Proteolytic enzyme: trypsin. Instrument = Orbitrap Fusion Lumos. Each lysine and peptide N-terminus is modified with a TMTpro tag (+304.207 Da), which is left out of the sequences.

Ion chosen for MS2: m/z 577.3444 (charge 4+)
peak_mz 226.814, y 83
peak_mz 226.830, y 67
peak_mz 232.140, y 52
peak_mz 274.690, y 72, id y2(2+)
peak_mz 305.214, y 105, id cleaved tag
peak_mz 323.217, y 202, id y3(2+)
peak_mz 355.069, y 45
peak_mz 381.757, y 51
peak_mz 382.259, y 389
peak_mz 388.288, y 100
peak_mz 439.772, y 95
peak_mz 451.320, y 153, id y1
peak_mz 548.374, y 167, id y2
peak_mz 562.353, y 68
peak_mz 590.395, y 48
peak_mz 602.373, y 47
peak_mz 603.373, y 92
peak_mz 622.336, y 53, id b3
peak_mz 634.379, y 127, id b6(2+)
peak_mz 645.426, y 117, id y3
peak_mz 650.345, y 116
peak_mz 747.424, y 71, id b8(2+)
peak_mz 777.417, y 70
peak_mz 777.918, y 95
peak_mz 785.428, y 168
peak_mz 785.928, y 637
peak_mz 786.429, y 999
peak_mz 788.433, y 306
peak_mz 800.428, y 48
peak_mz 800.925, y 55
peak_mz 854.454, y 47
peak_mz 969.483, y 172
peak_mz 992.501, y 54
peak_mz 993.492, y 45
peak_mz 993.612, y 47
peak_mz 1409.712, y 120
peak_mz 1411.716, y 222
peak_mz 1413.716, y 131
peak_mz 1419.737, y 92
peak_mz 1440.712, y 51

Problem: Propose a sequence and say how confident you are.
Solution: ESTVNKPEPAPPK
Conf.: near certain, 99%
Other candidates: nothing close

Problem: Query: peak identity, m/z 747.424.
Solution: The ion observed at m/z 747.424 is b8(2+). It represents the first 8 residues (ESTVNKPE), charge 2+.

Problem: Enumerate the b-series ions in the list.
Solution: b3, b6 and b8.

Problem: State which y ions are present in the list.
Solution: y1, y2 and y3.

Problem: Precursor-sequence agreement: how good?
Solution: Since the calculated m/z is 577.3439, the error works out to +0.9 ppm.